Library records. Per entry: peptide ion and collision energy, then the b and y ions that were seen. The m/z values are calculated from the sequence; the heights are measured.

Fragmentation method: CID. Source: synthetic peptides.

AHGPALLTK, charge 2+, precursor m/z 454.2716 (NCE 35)
```
147.113[10] [y1];
209.103[470] [b2];
248.160[60] [y2];
266.125[100] [b3];
361.245[20] [y3];
418.753[260] [y8++];
547.299[20] [b6];
642.419[170] [y6];
660.383[50] [b7];
699.440[999] [y7];
761.430[50] [b8]
```

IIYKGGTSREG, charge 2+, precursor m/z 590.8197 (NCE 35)
```
227.175[90] [b2];
275.135[10] [y5++];
390.239[70] [b3];
396.204[120] [y8++];
448.215[40] [y4];
477.736[699] [y9++];
488.782[100] [b9++];
518.334[50] [b4];
534.278[160] [y10++];
549.263[30] [y5];
553.304[220] [b10++];
575.355[70] [b5];
606.284[130] [y6];
632.377[20] [b6];
663.306[999] [y7];
791.401[200] [y8];
820.456[40] [b8];
954.464[290] [y9]
```

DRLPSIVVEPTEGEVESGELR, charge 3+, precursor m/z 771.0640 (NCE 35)
```
272.135[10] [b2];
288.203[80] [y2];
385.219[30] [b3];
391.232[80] [b7++];
417.246[60] [y3];
440.766[150] [b8++];
474.267[270] [y4];
482.272[10] [b4];
505.287[250] [b9++];
552.762[20] [y10++];
561.299[280] [y5];
569.304[20] [b5];
604.338[20] [b11++];
651.812[999] [y12++];
668.859[240] [b12++];
682.388[170] [b6];
690.342[370] [y6];
697.370[100] [b13++];
716.334[220] [y13++];
761.891[300] [b14++];
781.457[250] [b7];
789.410[200] [y7];
811.425[340] [b15++];
815.402[70] [y15++];
875.947[260] [b16++];
880.525[270] [b8];
918.453[80] [y8];
919.463[370] [b17++];
947.973[80] [b18++];
963.986[20] [y18++];
975.474[330] [y9];
1009.568[629] [b9];
1012.495[140] [b19++];
1069.037[110] [b20++];
1104.517[30] [y10];
1106.620[10] [b10];
1205.564[20] [y11];
1207.668[20] [b11];
1302.617[310] [y12];
1336.711[10] [b12];
1431.660[60] [y13]
```